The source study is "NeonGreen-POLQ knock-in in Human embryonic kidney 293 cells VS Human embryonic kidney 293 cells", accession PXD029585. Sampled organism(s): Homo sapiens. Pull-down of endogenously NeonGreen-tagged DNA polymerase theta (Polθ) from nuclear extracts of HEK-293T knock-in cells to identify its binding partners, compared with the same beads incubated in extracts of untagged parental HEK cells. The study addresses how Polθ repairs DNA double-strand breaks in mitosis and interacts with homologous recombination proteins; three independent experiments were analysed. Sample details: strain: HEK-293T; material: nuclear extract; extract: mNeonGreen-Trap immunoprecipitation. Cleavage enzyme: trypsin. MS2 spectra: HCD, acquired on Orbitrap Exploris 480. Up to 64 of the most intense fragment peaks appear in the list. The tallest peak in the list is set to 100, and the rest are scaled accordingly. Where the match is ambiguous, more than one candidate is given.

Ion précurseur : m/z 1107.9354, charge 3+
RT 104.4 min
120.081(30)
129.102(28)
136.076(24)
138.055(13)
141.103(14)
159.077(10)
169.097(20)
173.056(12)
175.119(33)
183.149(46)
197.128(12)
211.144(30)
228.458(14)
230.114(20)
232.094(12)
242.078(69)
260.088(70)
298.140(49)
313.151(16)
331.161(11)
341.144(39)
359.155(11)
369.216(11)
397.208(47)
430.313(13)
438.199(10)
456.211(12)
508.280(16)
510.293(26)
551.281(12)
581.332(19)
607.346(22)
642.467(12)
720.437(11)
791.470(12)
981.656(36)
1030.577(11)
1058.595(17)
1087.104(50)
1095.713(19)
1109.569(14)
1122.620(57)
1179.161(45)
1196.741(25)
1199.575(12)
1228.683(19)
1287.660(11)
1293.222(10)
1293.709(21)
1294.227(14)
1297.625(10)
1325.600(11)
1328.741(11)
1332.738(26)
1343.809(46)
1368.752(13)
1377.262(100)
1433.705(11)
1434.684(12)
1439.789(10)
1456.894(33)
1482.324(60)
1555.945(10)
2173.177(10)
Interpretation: DGSVPLPAEVLAGGCAGGSQVIFTNPLEIVK[+14.0157]IR 0.85; or anything else 0.15
Elemental formula: C148H245N39O45S | Theoretical neutral mass: 3320.7802 Da | Intensity explained: 80% | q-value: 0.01 | Source protein: Electrogenic aspartate/glutamate antiporter SLC25A12, mitochondrial (SLC25A12, O75746) | Observed mass: 3320.784 Da
Explained peaks:
- 120.081: imm F
- 141.103: int(PA-CO)
- 169.097: int(PA)
- 173.056: b2
- 175.119: y1
- 183.149: int(PL-CO)
- 197.128: int(VP)
- 211.144: int(PL)
- 232.094: a3
- 242.078: b3-H2O
- 260.088: b3
- 298.140: int(PAE)
- 313.151: int(TNP)
- 331.161: a4
- 341.144: b4-H2O
- 359.155: b4
- 397.208: int(PAEV)
- 430.313: y3
- 438.199: b5-H2O
- 456.211: b5
- 508.280: int(PLPAE)
- 510.293: int(PAEVL)
- 551.281: b6-H2O
- 581.332: int(PAEVLA)
- 607.346: int(PLPAEV)
- 642.467: y5
- 720.437: y12-NH3 2+
- 981.656: y8
- 1058.595: y20 2+
- 1087.104: y21 2+
- 1122.620: y22 2+
- 1179.161: y23 2+
- 1196.741: y10
- 1228.683: y24 2+
- 1293.222: y25 2+
- 1328.741: y26 2+
- 1343.809: y11
- 1368.752: y27-NH3 2+
- 1377.262: y27 2+
- 1456.894: y12
- 1482.324: y29 2+
- 1555.945: y13
- 2173.177: y21